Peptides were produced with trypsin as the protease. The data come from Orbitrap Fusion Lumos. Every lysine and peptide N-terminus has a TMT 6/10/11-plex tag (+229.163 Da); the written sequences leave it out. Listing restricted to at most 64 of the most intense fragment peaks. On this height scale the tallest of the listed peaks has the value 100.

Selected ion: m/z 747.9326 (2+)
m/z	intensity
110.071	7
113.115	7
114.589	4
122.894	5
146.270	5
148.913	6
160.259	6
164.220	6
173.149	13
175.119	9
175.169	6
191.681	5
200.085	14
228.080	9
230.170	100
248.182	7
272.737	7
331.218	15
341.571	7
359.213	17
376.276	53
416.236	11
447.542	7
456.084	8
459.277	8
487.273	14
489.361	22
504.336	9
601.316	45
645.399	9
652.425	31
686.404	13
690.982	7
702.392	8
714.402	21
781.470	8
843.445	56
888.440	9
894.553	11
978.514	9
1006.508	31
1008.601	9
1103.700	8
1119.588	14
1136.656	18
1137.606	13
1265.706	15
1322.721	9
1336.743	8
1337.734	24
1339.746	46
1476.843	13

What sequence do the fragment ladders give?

With m/z 747.9326 and charge 2+, the precursor has a neutral mass of 1493.851 Da.

The y-ion series, read from the C-terminus, with a start of 19.018 (water plus a proton):
y1 376.276: +357.258 = K(+229.16)
y2 489.361: +113.085 = L/I
y3 652.425: +163.064 = Y
y4 781.470: +129.045 = E
y5 894.553: +113.083 = L/I
y6 1008.601: +114.048 = N
y ion 1136.656: +128.055 = possibly Q, or A + G (order not shown)
The gap from the last y ion to the whole peptide (MH+) is 358.20, which corresponds to E with the terminal +229.16

b series from the N-terminal end, starting value H+ (1.007):
b1 359.213: +358.206 = E with the terminal +229.16
b2 416.236: +57.023 = G
b3 487.273: +71.037 = A
b4 601.316: +114.043 = N
b5 714.402: +113.086 = L/I
b6 843.445: +129.043 = E
b7 1006.508: +163.063 = Y
b8 1119.588: +113.080 = L/I
End of the b ladder to MH+ - H2O: 357.26 = K(+229.16)

Peptide match EGANLEYLK; calc. mass 1493.850 Da. The masses do not tell L from I, so that choice is not read from the ladders.

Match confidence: secure
Annotation:
* 376.276 = y1
* 489.361 = y2
* 652.425 = y3
* 781.470 = y4
* 894.553 = y5
* 1008.601 = y6
* 1136.656 = y8
* 359.213 = b1
* 416.236 = b2
* 487.273 = b3
* 601.316 = b4
* 714.402 = b5
* 843.445 = b6
* 1006.508 = b7
* 1119.588 = b8
* 331.218 = a1
* 459.277 = a3
* 686.404 = a5
* 978.514 = a7
* 230.170 = whole tag